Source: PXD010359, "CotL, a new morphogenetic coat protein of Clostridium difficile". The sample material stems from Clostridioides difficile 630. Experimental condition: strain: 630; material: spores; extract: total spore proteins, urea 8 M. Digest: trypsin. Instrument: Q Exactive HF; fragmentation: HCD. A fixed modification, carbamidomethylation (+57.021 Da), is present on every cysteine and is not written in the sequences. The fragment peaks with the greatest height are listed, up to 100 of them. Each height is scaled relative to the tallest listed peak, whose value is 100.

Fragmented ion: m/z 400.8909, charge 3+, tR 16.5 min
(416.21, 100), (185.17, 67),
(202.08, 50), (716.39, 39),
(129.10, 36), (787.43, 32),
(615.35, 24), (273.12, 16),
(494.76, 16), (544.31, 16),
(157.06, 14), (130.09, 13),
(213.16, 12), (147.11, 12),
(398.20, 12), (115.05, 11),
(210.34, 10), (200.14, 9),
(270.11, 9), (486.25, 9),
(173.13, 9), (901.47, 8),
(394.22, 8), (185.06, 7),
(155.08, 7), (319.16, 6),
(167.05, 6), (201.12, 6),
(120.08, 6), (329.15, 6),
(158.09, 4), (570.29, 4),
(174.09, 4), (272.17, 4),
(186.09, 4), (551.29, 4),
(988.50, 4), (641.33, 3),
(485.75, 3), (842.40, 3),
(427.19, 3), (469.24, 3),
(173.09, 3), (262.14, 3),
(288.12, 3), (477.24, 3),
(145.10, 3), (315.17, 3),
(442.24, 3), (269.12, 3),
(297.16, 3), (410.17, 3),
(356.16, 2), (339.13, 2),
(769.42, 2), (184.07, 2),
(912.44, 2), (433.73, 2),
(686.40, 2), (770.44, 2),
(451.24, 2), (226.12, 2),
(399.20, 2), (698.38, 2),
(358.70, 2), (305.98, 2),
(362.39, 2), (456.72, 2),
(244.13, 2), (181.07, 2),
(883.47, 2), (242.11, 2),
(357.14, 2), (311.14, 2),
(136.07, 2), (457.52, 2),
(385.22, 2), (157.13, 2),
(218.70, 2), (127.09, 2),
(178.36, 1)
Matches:
  VLSNATAKPGDK: 99%
Mods: none; Elemental formula: C51H89N15O18; Precursor mass error: -0.1 ppm; Taxon: Clostridioides difficile; Neutral mass: 1199.651 Da; Order not shown by the fragments: none
Ions assigned: y4 at 416.21, a2 at 185.17, internal SN at 202.08, y7 at 716.39, y1-18 at 129.10, y8 at 787.43, y6 at 615.35, internal SNA at 273.12, y10(2+) at 494.76, y5 at 544.31, y1-17 at 130.09, b2 at 213.16, y1 at 147.11, y4-18 at 398.20, internal AK at 200.14, internal PGD at 270.11, y10-17(2+) at 486.25, internal LS-28 at 173.13, y9 at 901.47, y8(2+) at 394.22, internal PG at 155.08, y3 at 319.16, internal LS at 201.12, internal NA-28 at 158.09, internal SN-28 at 174.09, internal NA at 186.09, y11(2+) at 551.29, y10 at 988.50, y10-18(2+) at 485.75, internal AT at 173.09, y2 at 262.14, internal AT-28 at 145.10, internal LSN at 315.17, y9-18(2+) at 442.24, internal LSN-18 at 297.16, y8-18 at 769.42, internal SN-18 at 184.07, y9(2+) at 451.24, y7-18 at 698.38, y7(2+) at 358.70, y2-18 at 244.13, y9-18 at 883.47, y8-18(2+) at 385.22, internal PG-28 at 127.09